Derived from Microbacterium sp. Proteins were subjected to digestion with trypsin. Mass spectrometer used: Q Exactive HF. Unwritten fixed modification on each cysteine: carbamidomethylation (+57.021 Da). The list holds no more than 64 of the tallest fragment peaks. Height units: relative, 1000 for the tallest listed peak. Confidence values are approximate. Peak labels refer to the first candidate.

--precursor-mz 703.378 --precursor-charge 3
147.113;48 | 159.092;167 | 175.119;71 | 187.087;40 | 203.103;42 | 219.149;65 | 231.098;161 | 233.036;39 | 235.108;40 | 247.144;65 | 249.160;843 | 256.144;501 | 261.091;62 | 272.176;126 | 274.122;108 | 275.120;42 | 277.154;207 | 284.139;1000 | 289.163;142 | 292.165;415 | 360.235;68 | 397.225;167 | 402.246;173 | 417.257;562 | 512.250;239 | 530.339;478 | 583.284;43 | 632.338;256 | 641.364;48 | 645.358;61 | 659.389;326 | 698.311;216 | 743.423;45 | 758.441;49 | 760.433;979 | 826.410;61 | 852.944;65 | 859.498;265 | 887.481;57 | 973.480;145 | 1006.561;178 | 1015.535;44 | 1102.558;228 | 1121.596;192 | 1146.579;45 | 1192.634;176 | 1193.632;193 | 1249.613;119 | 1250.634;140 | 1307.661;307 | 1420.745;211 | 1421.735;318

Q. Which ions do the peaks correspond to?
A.
| m/z | ion |
|---|---|
| 147.113 | y1+ +K |
| 360.235 | y3+ +GR |
| 417.257 | y4+ +G |
| 530.339 | y5+ +L |
| 659.389 | y6+ +E |
| 760.433 | y7+ +T |
| 859.498 | y8+ +V |
| 1006.561 | y9+ +F |
| 1121.596 | y10+ +D |
| 1192.634 | y11+ +A |
| 1307.661 | y12+ +D |
| 1420.745 | y13+ +L |
| 277.154 | b2+ +IY |
| 1102.558 | b9+ |
| 249.160 | a2+ |
| 203.103 | TE-CO internal |
| 219.149 | FV-CO internal |
| 231.098 | TE internal |
| 247.144 | FV internal |
| 256.144 | PW-CO internal |
| 284.139 | PW internal |
| 292.165 | YK internal |
| 397.225 | PWL internal |
| 512.250 | PWLD internal |
| 583.284 | PWLDA internal |
| 698.311 | PWLDAD internal |
| 159.092 | immonium W |
| 1193.632 | y11+ isotope |

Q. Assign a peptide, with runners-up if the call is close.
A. IYKPWLDADFVTELGGRK
Match probability: 99%

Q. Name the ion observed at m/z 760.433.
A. Assignment for m/z 760.433: y7+, i.e. the last 7 residues (TELGGRK), charge 1+.